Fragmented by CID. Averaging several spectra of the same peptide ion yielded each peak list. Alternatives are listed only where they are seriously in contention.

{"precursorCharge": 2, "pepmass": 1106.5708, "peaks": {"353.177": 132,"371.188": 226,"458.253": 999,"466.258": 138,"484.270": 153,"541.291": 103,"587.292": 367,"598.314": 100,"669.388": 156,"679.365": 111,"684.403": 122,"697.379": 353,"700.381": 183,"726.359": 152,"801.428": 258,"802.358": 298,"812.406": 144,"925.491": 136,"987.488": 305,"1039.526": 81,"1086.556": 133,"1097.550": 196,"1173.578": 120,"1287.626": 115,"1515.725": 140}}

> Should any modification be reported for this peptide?
No, there is none to report.

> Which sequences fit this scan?
EQLLGGVDLNSVGETLEPDVK (confidence 0.99)

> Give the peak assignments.
- b3-H2O, 353.177
- b3, 371.188
- y4, 458.253
- b4-H2O, 466.258
- b4, 484.270
- b5, 541.291
- y5, 587.292
- b6, 598.314
- a7, 669.388
- b7-H2O, 679.365
- b7, 697.379
- y6, 700.381
- y7, 801.428
- b8, 812.406
- b9, 925.491
- y9, 987.488
- b10, 1039.526
- y10, 1086.556
- precursor-H2O^2, 1097.550
- y11, 1173.578
- y12, 1287.626
- y14, 1515.725

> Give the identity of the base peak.
Ion y4 is the peak at m/z 458.253: the last 4 residues (PDVK), charge 1+.

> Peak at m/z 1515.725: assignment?
m/z 1515.725: y14, the last 14 residues (DLNSVGETLEPDVK), charge 1+.

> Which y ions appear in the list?
y4, y5, y6, y7, y9, y10, y11, y12 and y14.